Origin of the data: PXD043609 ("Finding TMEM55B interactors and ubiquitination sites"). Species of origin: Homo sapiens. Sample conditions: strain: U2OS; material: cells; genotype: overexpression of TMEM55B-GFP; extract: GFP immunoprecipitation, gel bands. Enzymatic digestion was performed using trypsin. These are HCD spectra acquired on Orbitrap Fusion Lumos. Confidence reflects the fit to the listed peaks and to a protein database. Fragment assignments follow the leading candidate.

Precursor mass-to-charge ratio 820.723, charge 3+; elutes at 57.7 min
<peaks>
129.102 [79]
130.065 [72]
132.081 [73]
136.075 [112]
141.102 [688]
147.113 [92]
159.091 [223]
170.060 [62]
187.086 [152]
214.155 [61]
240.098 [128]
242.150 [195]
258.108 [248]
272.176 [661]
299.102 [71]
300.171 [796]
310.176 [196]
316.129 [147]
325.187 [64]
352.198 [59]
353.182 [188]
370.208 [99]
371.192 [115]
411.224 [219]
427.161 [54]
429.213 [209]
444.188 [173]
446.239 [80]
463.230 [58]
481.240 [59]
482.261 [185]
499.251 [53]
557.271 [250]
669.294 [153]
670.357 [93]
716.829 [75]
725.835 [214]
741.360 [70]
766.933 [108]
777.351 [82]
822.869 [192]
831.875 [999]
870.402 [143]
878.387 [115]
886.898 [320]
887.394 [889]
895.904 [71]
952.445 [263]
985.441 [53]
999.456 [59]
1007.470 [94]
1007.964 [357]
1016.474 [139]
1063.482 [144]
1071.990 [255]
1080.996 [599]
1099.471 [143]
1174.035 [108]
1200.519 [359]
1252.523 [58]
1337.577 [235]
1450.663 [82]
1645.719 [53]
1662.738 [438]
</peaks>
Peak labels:
ion	m/z
y1	147.113
y2	310.176
y3	411.224
y4	482.261
y6	741.360
y7	870.402
y9	1099.471
y10	1200.519
y11	1337.577
y11++	669.294
y12	1450.663
y12++	725.835
y14	1662.738
y14++	831.875
y15++	895.904
y16++	952.445
y17++	1016.474
y18++	1080.996
y19++	1174.035
b2	300.171
b3	429.213
b4	557.271
b5	670.357
y1-H2O	129.102
y12-H2O++	716.829
y14-NH3	1645.719
y14-H2O++	822.869
y15-H2O++	886.898
y15-NH3++	887.394
y17-H2O++	1007.470
y17-NH3++	1007.964
y18-H2O++	1071.990
a2	272.176
internal QI-CO	214.155
internal EQ-H2O	240.098
internal QI	242.150
internal EQ	258.108
internal WE	316.129
internal LHT	352.198
internal EQI-H2O	353.182
internal QIQ	370.208
internal EQI	371.192
internal WEQ	444.188
internal PDLH	463.230
internal EQIQ	499.251
immonium Y	136.075
immonium W	159.091
Hits:
1) IWEQIQPDLHTNDEC[+57.0215]VATYK (confidence 0.99)
Mods: carbamidomethylation on C15
Theoretical neutral mass: 2459.1427 Da
Bond coverage: 16 of 19
From protein: Aminoacyl tRNA synthase complex-interacting multifunctional protein 1 (AIMP1, Q12904)
Taxon: Homo sapiens
Precursor neutral mass: 2459.147 Da
Residues the ladder does not order: P7-D8, N12-D13, C15-V16